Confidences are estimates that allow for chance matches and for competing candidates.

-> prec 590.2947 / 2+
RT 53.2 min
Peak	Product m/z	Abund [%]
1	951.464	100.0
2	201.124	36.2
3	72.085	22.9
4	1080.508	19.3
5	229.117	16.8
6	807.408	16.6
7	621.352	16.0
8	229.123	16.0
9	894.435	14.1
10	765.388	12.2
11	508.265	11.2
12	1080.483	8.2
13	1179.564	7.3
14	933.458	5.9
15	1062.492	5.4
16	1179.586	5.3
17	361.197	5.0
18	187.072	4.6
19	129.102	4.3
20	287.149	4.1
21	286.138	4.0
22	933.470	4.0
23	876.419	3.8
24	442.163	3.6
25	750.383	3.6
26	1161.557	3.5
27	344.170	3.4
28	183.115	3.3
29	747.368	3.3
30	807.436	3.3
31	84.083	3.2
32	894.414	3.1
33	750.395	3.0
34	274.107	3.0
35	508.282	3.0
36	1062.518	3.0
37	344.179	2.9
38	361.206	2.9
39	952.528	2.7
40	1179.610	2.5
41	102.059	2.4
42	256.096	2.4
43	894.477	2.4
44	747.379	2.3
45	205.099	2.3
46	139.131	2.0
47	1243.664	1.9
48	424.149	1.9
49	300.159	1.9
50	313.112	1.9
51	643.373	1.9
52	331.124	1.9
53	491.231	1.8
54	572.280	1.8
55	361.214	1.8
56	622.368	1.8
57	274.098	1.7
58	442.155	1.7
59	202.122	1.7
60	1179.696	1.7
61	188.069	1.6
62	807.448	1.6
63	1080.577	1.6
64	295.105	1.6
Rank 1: VEGSGELFRW [very high, 99%]
Modified residues: none; Molecular formula: C54H78N14O16; Explained intensity: 61%; Bonds covered: 9 of 9; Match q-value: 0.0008; Protein: B-lymphocyte antigen CD19 (CD19, P15391); Order taken from the database: none
Assigned peaks: y1 (205.099); y2 (361.197); y3 (508.265); y4 (621.352); y5 (750.395); y6 (807.408); y7 (894.435); y8 (951.464); y9 (1080.508); b2 (229.117); b3 (286.138); y2-NH3 (344.170); y3-NH3 (491.231); y7-H2O (876.419); y8-H2O (933.458); y9-H2O (1062.492); a2 (201.124); EG internal (187.072); EGSG internal (331.124)

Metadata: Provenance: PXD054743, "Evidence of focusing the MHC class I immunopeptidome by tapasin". The sample was taken from Homo sapiens. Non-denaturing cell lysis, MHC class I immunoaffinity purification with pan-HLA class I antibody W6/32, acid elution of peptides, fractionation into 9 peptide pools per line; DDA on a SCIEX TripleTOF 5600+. Sample conditions: strain: LCL 721.220; material: B-lymphoblast cell line; genotype: HLA-B*44:02 with tapasin; extract: MHC class I immunoaffinity purified peptides, acid eluted; fraction: 8. No enzymatic digestion preceded the measurement of these peptides. The mass spectrometer was TripleTOF 5600.